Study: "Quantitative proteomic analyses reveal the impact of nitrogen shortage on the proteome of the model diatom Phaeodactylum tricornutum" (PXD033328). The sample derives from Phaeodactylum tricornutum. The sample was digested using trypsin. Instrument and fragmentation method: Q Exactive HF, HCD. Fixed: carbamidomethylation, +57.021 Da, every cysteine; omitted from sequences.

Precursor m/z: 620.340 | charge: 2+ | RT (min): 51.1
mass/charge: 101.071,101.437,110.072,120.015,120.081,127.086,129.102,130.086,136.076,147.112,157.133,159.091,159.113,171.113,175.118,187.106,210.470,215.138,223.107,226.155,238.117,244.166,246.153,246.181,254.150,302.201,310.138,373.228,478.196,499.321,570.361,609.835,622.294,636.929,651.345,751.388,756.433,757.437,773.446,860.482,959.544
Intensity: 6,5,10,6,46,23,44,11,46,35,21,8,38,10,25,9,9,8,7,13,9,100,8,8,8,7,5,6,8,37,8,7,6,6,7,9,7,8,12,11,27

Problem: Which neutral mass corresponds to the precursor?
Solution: 1238.665 Da, from (m/z − 1.00728) × 2.

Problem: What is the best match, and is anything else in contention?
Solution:
1. VGPTEWAPGVVK: 99%

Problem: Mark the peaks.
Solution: 147.11: y1, 246.18: y2, 499.32: y5, 570.36: y6, 756.43: y7, 254.15: b3, 130.09: y1-NH3, 129.10: a2, 226.16: a3, 159.09: immonium W

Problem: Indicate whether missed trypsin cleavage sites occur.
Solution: Missed cleavages: none.

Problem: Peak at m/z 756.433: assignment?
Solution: Peak at m/z 756.433, assigned y7: the last 7 residues (WAPGVVK), charge 1+.